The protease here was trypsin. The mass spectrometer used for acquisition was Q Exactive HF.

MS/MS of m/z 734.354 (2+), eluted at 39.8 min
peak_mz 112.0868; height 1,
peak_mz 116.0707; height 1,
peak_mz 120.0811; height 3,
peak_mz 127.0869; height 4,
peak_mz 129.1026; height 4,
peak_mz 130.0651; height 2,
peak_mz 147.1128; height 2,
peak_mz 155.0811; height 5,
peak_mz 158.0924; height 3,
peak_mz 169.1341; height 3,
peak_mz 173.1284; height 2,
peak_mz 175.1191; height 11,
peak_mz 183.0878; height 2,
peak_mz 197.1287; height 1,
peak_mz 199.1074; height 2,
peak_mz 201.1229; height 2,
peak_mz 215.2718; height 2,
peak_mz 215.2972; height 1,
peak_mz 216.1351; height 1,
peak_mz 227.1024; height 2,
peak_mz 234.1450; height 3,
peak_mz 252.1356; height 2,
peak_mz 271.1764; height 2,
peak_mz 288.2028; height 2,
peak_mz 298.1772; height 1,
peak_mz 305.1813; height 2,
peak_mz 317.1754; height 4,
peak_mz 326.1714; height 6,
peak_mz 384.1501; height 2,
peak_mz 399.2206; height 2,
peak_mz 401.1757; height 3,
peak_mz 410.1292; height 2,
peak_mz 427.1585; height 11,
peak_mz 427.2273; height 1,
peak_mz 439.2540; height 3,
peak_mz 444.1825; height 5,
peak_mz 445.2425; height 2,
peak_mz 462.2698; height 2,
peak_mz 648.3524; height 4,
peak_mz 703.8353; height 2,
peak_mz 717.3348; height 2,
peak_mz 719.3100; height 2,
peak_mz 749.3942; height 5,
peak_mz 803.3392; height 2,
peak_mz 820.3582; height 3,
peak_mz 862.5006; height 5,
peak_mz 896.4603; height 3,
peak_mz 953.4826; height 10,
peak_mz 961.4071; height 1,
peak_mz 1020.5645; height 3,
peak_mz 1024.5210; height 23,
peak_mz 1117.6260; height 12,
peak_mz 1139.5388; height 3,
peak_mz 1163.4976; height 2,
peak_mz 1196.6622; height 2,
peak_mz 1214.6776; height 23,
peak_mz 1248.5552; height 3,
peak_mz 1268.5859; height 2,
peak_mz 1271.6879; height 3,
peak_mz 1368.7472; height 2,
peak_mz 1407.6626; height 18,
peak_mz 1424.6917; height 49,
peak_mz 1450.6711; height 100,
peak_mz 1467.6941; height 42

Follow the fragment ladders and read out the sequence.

Taking the precursor at m/z 734.354 with its charge of 2+, we get a neutral mass of 1466.693 Da.

y ladder (C-terminus first), start = water + proton (19.018):
y1 175.1191: +156.1013 = R
y2 288.2028: +113.0837 = L/I
y4 462.2698: +174.0670 = tentatively S + S
y5 648.3524: +186.0826 = W
y6 749.3942: +101.0418 = T
y7 896.4603: +147.0661 = F
y8 953.4826: +57.0223 = G
y9 1024.5210: +71.0384 = A
y10 1139.5388: +115.0178 = D
y11 1268.5859: +129.0471 = E
MH+ minus the last y ion: 199.11 = a gap that could be A + K, or A + Q

In the b series, reading runs from the N-terminus and begins at a proton (1.007):
b(n) 444.1825: +443.1752 = residues not identified by this step
b(n) 719.3100: +275.1275 = a gap that could be F + Q, or K + M(+15.99)
b(n) 820.3582: +101.0482 = T

From these steps alone: [gap 199.11]EDAGFTW[gap 174.0670]LR. L is written for L/I.

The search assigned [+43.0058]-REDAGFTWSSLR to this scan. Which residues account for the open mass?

[+43.0058]-R weighs 199.107, for the gap of 199.11.
SS weighs 174.064, for the gap of 174.0670.
The whole peptide comes to 1466.690 Da, against 1466.693 measured.

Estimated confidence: 90%
Explained peaks: immonium R-17 at 112.0868, immonium F at 120.0811, y1-17 at 158.0924, y1 at 175.1191, y2-17 at 271.1764, y2 at 288.2028, b3-17 at 427.1585, b3 at 444.1825, y4-17 at 445.2425, y4 at 462.2698, y5 at 648.3524, b6 at 719.3100, y6 at 749.3942, b7-17 at 803.3392, b7 at 820.3582, y7 at 896.4603, y8 at 953.4826, y9 at 1024.5210, y10 at 1139.5388, y11 at 1268.5859, parent at 1467.6941